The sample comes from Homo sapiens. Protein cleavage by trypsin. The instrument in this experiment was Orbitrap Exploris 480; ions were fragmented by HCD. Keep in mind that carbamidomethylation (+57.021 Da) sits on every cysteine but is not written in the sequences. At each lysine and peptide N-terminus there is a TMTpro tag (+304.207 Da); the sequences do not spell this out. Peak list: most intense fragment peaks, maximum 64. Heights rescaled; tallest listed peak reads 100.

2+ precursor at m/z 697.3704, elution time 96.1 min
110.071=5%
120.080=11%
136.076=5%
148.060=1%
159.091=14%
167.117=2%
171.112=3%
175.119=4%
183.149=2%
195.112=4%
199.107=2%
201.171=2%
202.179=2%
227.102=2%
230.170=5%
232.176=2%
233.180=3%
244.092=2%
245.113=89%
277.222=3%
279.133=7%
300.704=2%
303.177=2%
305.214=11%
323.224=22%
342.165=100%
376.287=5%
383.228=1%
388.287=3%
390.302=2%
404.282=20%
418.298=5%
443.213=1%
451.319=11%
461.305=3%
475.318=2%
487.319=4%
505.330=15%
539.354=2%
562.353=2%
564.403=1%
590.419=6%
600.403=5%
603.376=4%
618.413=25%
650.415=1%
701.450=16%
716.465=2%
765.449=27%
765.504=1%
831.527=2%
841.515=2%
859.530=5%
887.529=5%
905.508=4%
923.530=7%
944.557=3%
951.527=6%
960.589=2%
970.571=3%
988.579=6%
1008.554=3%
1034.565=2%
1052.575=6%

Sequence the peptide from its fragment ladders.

With a charge of 2+, the precursor at m/z 697.3704 amounts to 1392.726 Da as a neutral molecule.

y ladder (C-terminus first), start = water + proton (19.018):
y1 148.060: +129.042 = E
y2 245.113: +97.053 = P
y3 342.165: +97.052 = P
y4 443.213: +101.048 = T
MH+ minus the last y ion: 950.52 = residues left unassigned

b-ion series, N-terminus onward, starting at 1.007 (a proton):
b1 404.282: +403.275 = V with the terminal +304.21
b2 505.330: +101.048 = T
b3 618.413: +113.083 = L/I
b4 765.449: +147.036 = M(+15.99)
b5 951.527: +186.078 = W
b6 1052.575: +101.048 = T
Subtract the last b ion from the whole peptide (MH+, less water): 323.15 = a gap consistent with H + W

Peptide matched to the spectrum: VTIM[+15.9949]WTPPE, computed mass 1392.728 Da. The ladders do not distinguish L from I.

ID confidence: 0.99
Ion assignments:
y1 148.060
y2 245.113
y3 342.165
y4 443.213
b1 404.282
b2 505.330
b3 618.413
b4 765.449
b5 951.527
b6 1052.575
y2-H2O 227.102
b2-H2O 487.319
b3-H2O 600.403
b4-CH4SO 701.450
b5-CH4SO 887.529
b6-CH4SO 988.579
b6-H2O 1034.565
a1 376.287
a3 590.419
a5 923.530
PP-CO internal 167.117
TP-CO internal 171.112
PP internal 195.112
TP internal 199.107
Imm-W 159.091
whole tag 305.214